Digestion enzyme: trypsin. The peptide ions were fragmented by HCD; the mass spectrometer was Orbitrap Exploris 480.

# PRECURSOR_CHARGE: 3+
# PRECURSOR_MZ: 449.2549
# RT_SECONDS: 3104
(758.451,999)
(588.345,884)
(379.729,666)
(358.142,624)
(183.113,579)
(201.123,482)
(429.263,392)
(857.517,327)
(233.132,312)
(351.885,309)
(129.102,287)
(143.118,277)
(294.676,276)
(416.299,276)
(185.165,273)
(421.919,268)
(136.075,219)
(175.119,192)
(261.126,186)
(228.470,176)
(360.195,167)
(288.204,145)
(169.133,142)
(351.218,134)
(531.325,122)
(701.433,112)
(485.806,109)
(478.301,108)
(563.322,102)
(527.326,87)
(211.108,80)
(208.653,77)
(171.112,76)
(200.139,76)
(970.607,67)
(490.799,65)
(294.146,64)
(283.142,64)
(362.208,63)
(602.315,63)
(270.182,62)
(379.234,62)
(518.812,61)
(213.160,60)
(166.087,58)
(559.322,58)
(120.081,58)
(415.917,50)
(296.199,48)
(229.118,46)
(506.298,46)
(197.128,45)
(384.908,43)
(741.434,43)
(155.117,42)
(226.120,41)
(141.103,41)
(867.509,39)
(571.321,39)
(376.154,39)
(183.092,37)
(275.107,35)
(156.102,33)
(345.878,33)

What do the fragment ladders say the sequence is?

Precursor record: m/z 449.2549 | charge 3+ | neutral mass 1344.743 Da.

y series, read from the C-terminus, beginning at water plus a proton (19.018):
y1 175.119: +156.101 = R
y2 288.204: +113.085 = L/I
y3 416.299: +128.095 = K
y4 531.325: +115.026 = D
y5 588.345: +57.020 = G
y6 701.433: +113.088 = L/I
y7 758.451: +57.018 = G
y8 857.517: +99.066 = V
y9 970.607: +113.090 = L/I
Delta (MH+ - last y): 375.14 = a stretch of undetermined residues

With a proton (1.007) as the starting point, the b ladder from the N-terminus reads:
b2 229.118: +228.111 = a gap (could be D + L/I, or E + V, or M + P, in either order)
b3 376.154: +147.036 = M(+15.99)

The steps fix [228.111]M(ox)LVGLGDKLR, where a mass stands for residues that they leave open. I and L are not distinguished.

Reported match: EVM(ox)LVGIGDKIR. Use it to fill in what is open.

228.111: EV, 228.111 by calculation
Calculated mass 1344.744 Da; observed 1344.743 Da.

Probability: 99%
Peaks accounted for: 143.118 internal-GI-CO, 171.112 internal-GI, 175.119 y1, 185.165 internal-LV-CO, 200.139 y3-NH3²⁺, 201.123 a2, 208.653 y3²⁺, 211.108 b2-H2O, 213.160 internal-LV, 229.118 b2, 233.132 internal-M(ox)L-CO, 261.126 internal-M(ox)L, 270.182 internal-LVG, 288.204 y2, 294.676 y5²⁺, 351.218 y6²⁺, 358.142 b3-H2O, 360.195 internal-VM(ox)L, 376.154 b3, 379.729 y7²⁺, 416.299 y3, 429.263 y8²⁺, 485.806 y9²⁺, 527.326 y10-CH4SO²⁺, 531.325 y4, 559.322 y10²⁺, 571.321 y5-NH3, 588.345 y5, 701.433 y6, 741.434 y7-NH3, 758.451 y7, 857.517 y8, 970.607 y9